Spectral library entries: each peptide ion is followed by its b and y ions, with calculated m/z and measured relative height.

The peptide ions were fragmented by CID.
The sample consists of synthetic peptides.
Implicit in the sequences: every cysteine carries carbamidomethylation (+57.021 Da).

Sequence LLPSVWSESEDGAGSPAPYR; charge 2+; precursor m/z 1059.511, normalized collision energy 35
pic 946.427 / 100.00 (y18(2+))
pic 603.325 / 21.00 (y5)
pic 1608.693 / 18.99 (y15)
pic 1422.613 / 18.01 (y14)
pic 747.378 / 17.00 (y7)
pic 1206.539 / 12.00 (y12)
pic 435.235 / 11.00 (y3)
pic 875.437 / 11.00 (y9)
pic 1515.696 / 11.00 (b15)
pic 1683.786 / 11.00 (b17)
pic 690.357 / 9.00 (y6)
pic 1371.643 / 9.00 (b13)
pic 990.464 / 8.00 (y10)
pic 1243.584 / 7.00 (b11)
pic 1335.581 / 6.00 (y13)
pic 1119.506 / 5.00 (y11)
pic 1428.664 / 5.00 (b14)
pic 696.408 / 4.00 (b6)
pic 818.416 / 3.00 (y8)
pic 912.483 / 3.00 (b8)
pic 1128.557 / 3.00 (b10)
pic 510.329 / 2.00 (b5)
pic 783.440 / 2.00 (b7)
pic 999.515 / 2.00 (b9)
pic 1002.969 / 2.00 (y19(2+))
pic 1707.761 / 2.00 (y16)
pic 1891.846 / 2.00 (y18)
pic 1943.902 / 2.00 (b19)
pic 668.294 / 1.00 (y13(2+))
pic 1300.606 / 1.00 (b12)

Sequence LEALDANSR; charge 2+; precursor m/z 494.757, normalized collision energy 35
pic 746.379 / 100.00 (y7)
pic 562.258 / 48.00 (y5)
pic 243.134 / 41.99 (b2)
pic 675.342 / 26.00 (y6)
pic 314.171 / 25.00 (b3)
pic 447.231 / 15.00 (y4)
pic 427.255 / 13.00 (b4)
pic 542.282 / 8.00 (b5)
pic 376.194 / 7.00 (y3)
pic 875.422 / 4.00 (y8)
pic 373.693 / 3.00 (y7(2+))
pic 262.151 / 2.00 (y2)
pic 438.215 / 2.00 (y8(2+))
pic 613.319 / 2.00 (b6)

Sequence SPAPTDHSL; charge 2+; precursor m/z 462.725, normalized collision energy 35
pic 669.320 / 100.00 (y6)
pic 454.230 / 56.98 (b5)
pic 370.682 / 54.00 (y7(2+))
pic 256.129 / 45.00 (b3)
pic 740.357 / 32.01 (y7)
pic 419.209 / 31.01 (y8(2+))
pic 185.092 / 28.00 (b2)
pic 397.177 / 21.00 (b8(2+))
pic 335.164 / 18.01 (y6(2+))
pic 572.267 / 9.00 (y5)
pic 219.134 / 5.00 (y2)
pic 353.661 / 5.00 (b7(2+))
pic 706.315 / 5.00 (b7)
pic 353.182 / 3.00 (b4)
pic 356.193 / 3.00 (y3)
pic 569.257 / 2.00 (b6)
pic 793.348 / 2.00 (b8)
pic 471.220 / 1.00 (y4)

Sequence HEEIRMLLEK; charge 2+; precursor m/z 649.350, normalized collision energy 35
pic 576.298 / 100.00 (b9(2+))
pic 1031.592 / 46.00 (y8)
pic 1022.545 / 37.01 (b8)
pic 1151.588 / 31.01 (b9)
pic 1160.634 / 24.00 (y9)
pic 909.461 / 23.00 (b7)
pic 902.549 / 22.00 (y7)
pic 511.776 / 20.00 (b8(2+))
pic 267.109 / 18.99 (b2)
pic 580.821 / 16.00 (y9(2+))
pic 633.364 / 16.00 (y5)
pic 789.465 / 11.00 (y6)
pic 455.234 / 10.00 (b7(2+))
pic 389.239 / 9.00 (y3)
pic 276.155 / 8.00 (y2)
pic 502.324 / 7.00 (y4)
pic 509.235 / 7.00 (b4)
pic 396.151 / 6.00 (b3)
pic 665.337 / 6.00 (b5)
pic 796.377 / 6.00 (b6)
pic 516.299 / 5.00 (y8(2+))
pic 451.778 / 3.00 (y7(2+))
pic 333.172 / 2.00 (b5(2+))
pic 398.692 / 2.00 (b6(2+))

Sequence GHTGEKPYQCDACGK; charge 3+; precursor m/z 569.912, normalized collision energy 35
pic 706.800 / 100.00 (y12(2+))
pic 707.347 / 81.69 (b7)
pic 757.324 / 74.66 (y13(2+))
pic 550.229 / 36.62 (y5)
pic 195.088 / 23.94 (b2)
pic 435.202 / 22.53 (y4)
pic 613.768 / 16.91 (y10(2+))
pic 1098.434 / 15.49 (y9)
pic 710.260 / 14.09 (y6)
pic 781.312 / 9.86 (b14(2+))
pic 637.267 / 8.45 (b11(2+))
pic 482.199 / 7.04 (b5)
pic 296.135 / 5.63 (b3)
pic 678.290 / 5.63 (y11(2+))
pic 838.318 / 5.63 (y7)
pic 364.165 / 2.82 (y3)
pic 204.134 / 1.41 (y2)
pic 499.738 / 1.41 (b9(2+))
pic 610.294 / 1.41 (b6)
pic 672.786 / 1.41 (b12(2+))
pic 1001.382 / 1.41 (y8)

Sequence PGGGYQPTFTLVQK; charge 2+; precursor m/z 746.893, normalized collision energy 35
pic 933.540 / 100.00 (y8)
pic 560.246 / 35.01 (b6)
pic 1061.599 / 13.00 (y9)
pic 1218.615 / 11.00 (b12)
pic 432.188 / 9.00 (b5)
pic 588.372 / 9.00 (y5)
pic 1119.547 / 7.00 (b11)
pic 487.324 / 6.00 (y4)
pic 374.240 / 5.00 (y3)
pic 905.415 / 5.00 (b9)
pic 1346.674 / 5.00 (b13)
pic 735.440 / 4.00 (y6)
pic 836.488 / 4.00 (y7)
pic 1224.662 / 4.00 (y10)
pic 275.171 / 3.00 (y2)
pic 698.367 / 3.00 (y13(2+))
pic 1006.463 / 3.00 (b10)
pic 1281.684 / 3.00 (y11)
pic 269.124 / 2.00 (b4)
pic 641.346 / 2.00 (y11(2+))
pic 657.299 / 2.00 (b7)
pic 758.347 / 2.00 (b8)
pic 1338.705 / 2.00 (y12)
pic 1395.727 / 2.00 (y13)

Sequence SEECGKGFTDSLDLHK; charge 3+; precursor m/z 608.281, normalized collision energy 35
pic 803.880 / 100.00 (y14(2+))
pic 739.359 / 40.99 (y13(2+))
pic 599.738 / 22.00 (b11(2+))
pic 659.344 / 17.00 (y12(2+))
pic 512.283 / 15.00 (y4)
pic 217.082 / 14.00 (b2)
pic 712.399 / 14.00 (y6)
pic 827.426 / 14.00 (y7)
pic 464.740 / 11.00 (y8(2+))
pic 713.793 / 11.00 (b13(2+))
pic 838.865 / 10.00 (b15(2+))
pic 356.703 / 9.00 (y6(2+))
pic 566.785 / 9.00 (y10(2+))
pic 625.367 / 9.00 (y5)
pic 895.361 / 9.00 (b8)
pic 397.256 / 8.00 (y3)
pic 346.124 / 7.00 (b3)
pic 928.473 / 6.00 (y8)
pic 556.222 / 5.00 (b10(2+))
pic 748.293 / 5.00 (b7)
pic 414.217 / 3.00 (y7(2+))
pic 506.155 / 3.00 (b4)
pic 630.833 / 3.00 (y11(2+))
pic 691.272 / 3.00 (b6)
pic 1111.436 / 3.00 (b10)
pic 199.132 / 2.00 (y3(2+))
pic 284.172 / 2.00 (y2)
pic 498.708 / 2.00 (b9(2+))
pic 538.275 / 2.00 (y9(2+))
pic 563.177 / 2.00 (b5)
pic 770.335 / 2.00 (b14(2+))
pic 868.401 / 2.00 (y15(2+))
pic 996.409 / 2.00 (b9)
pic 1132.563 / 2.00 (y10)
pic 374.650 / 1.00 (b7(2+))
pic 448.184 / 1.00 (b8(2+))
pic 1198.468 / 1.00 (b11)

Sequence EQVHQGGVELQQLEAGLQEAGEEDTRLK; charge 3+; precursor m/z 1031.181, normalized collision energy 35
pic 1235.625 / 100.00 (y23(2+))
pic 1299.654 / 37.01 (y24(2+))
pic 947.479 / 26.00 (y8)
pic 1129.069 / 25.00 (y20(2+))
pic 1368.183 / 24.00 (y25(2+))
pic 517.346 / 22.00 (y4)
pic 758.884 / 18.01 (y14(2+))
pic 1018.516 / 16.00 (y9)
pic 1064.548 / 14.00 (y19(2+))
pic 1147.559 / 14.00 (y10)
pic 1275.618 / 12.00 (y11)
pic 1445.723 / 12.00 (y13)
pic 1446.734 / 12.00 (b13)
pic 723.365 / 11.00 (y13(2+))
pic 1207.114 / 10.00 (y22(2+))
pic 622.294 / 8.00 (b5)
pic 761.415 / 8.00 (y6)
pic 823.405 / 8.00 (y15(2+))
pic 964.448 / 8.00 (b9)
pic 1516.760 / 8.00 (y14)
pic 1646.813 / 8.00 (b15)
pic 1178.603 / 7.00 (y21(2+))
pic 632.373 / 6.00 (y5)
pic 835.406 / 6.00 (b8)
pic 1288.099 / 6.00 (b24(2+))
pic 1417.718 / 6.00 (y26(2+))
pic 1473.215 / 6.00 (b27(2+))
pic 494.236 / 5.00 (b4)
pic 890.458 / 5.00 (y7)
pic 1077.532 / 5.00 (b10)
pic 1205.591 / 5.00 (b11)
pic 1575.776 / 5.00 (b14)
pic 1645.803 / 5.00 (y15)
pic 879.947 / 4.00 (y16(2+))
pic 943.976 / 4.00 (y17(2+))
pic 1008.006 / 4.00 (y18(2+))
pic 1333.650 / 4.00 (b12)
pic 509.762 / 3.00 (y9(2+))
pic 638.312 / 3.00 (y11(2+))
pic 852.421 / 3.00 (b16(2+))
pic 908.963 / 3.00 (b17(2+))
pic 1388.702 / 3.00 (y12)
pic 1416.673 / 3.00 (b26(2+))
pic 416.298 / 2.00 (y3)
pic 482.728 / 2.00 (b9(2+))
pic 574.283 / 2.00 (y10(2+))
pic 667.328 / 2.00 (b12(2+))
pic 679.316 / 2.00 (b6)
pic 694.854 / 2.00 (y12(2+))
pic 736.337 / 2.00 (b7)
pic 788.392 / 2.00 (b14(2+))
pic 1816.919 / 2.00 (b17)
pic 474.243 / 1.00 (y8(2+))
pic 603.299 / 1.00 (b11(2+))
pic 1073.032 / 1.00 (b20(2+))
pic 1101.543 / 1.00 (b21(2+))
pic 1230.585 / 1.00 (b23(2+))
pic 1703.835 / 1.00 (b16)
pic 1758.887 / 1.00 (y16)